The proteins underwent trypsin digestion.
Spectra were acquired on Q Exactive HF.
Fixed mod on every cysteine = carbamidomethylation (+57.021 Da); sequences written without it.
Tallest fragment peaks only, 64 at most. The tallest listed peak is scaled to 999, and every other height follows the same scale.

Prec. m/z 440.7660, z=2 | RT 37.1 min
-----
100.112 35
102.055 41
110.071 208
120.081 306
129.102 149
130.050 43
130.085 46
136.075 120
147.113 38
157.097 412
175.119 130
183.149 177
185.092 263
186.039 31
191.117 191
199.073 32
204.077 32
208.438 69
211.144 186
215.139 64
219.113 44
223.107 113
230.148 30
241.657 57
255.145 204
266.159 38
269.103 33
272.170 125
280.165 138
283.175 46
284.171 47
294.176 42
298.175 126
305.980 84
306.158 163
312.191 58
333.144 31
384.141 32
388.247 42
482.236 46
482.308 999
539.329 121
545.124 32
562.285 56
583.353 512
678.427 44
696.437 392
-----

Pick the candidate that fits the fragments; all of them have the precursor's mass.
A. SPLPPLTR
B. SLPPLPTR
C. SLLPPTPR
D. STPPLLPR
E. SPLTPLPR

The answer is E, SPLTPLPR.

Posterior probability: 99%
Identified fragments:
y1	175.119
y2	272.170
y4	482.308
y4^2	241.657
y5	583.353
y6	696.437
b2	185.092
b3	298.175
y2-NH3	255.145
y5-H2O^2	283.175
y6-H2O	678.427
y7-H2O^2	388.247
b3-H2O	280.165
a2	157.097
int PL-CO	183.149
int PL	211.144
int LT	215.139
int PLT	312.191